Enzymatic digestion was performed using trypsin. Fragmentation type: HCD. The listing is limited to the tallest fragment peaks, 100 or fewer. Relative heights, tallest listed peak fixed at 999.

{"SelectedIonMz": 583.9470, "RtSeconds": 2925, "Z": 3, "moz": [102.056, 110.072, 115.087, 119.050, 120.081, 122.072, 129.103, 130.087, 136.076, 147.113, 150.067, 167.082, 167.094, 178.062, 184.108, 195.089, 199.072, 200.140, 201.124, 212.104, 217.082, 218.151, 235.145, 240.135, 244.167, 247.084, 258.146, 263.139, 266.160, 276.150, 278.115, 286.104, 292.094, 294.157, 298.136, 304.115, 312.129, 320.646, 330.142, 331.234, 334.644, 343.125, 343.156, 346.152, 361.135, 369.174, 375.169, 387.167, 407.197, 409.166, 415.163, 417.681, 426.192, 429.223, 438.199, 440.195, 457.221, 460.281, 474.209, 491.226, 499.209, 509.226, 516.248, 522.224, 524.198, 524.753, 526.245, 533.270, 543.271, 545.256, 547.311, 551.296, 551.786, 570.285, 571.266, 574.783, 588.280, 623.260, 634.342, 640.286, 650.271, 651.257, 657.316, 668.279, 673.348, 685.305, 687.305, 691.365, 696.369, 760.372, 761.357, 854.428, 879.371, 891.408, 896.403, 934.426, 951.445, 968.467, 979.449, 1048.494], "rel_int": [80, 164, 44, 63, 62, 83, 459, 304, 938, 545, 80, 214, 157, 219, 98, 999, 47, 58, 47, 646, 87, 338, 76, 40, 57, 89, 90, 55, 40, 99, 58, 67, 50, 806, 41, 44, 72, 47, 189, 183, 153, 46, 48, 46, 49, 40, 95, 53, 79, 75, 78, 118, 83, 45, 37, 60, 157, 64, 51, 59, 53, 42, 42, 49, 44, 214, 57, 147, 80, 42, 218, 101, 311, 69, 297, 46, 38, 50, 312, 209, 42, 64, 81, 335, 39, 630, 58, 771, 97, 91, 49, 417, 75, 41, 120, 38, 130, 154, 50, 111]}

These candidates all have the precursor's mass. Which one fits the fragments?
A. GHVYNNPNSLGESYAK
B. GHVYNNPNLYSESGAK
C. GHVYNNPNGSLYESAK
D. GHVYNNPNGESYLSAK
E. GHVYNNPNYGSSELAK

Candidate E. Matches among the b and y ions: 12 for A, 12 for B, 12 for C, 12 for D and 17 for E.

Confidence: 99%
Fragment annotation: 147.113 y1; 218.151 y2; 331.234 y3; 460.281 y4; 547.311 y5; 634.342 y6; 691.365 y7; 854.428 y8; 968.467 y9; 533.270 y10(2+); 195.089 b2; 294.157 b3; 457.221 b4; 571.266 b5; 685.305 b6; 343.156 b6(2+); 896.403 b8; 129.103 y1-H2O; 130.087 y1-NH3; 200.140 y2-H2O; 201.124 y2-NH3; 673.348 y7-H2O; 951.445 y9-NH3; 1048.494 y10-NH3; 524.753 y10-NH3(2+); 276.150 b3-H2O; 668.279 b6-NH3; 334.644 b6-NH3(2+); 879.371 b8-NH3; 440.195 b8-NH3(2+); 167.094 a2; 266.160 a3; 429.223 a4; 543.271 a5; 657.316 a6; 184.108 internal NP-CO; 199.072 internal SE-H2O; 212.104 internal NP; 217.082 internal SE; 235.145 internal VY-CO; 263.139 internal VY; 278.115 internal YN; 286.104 internal SSE-H2O; 304.115 internal SSE; 361.135 internal GSSE; 375.169 internal PNY; 491.226 internal VYNN; 102.056 Imm-E; 110.072 Imm-H; 136.076 Imm-Y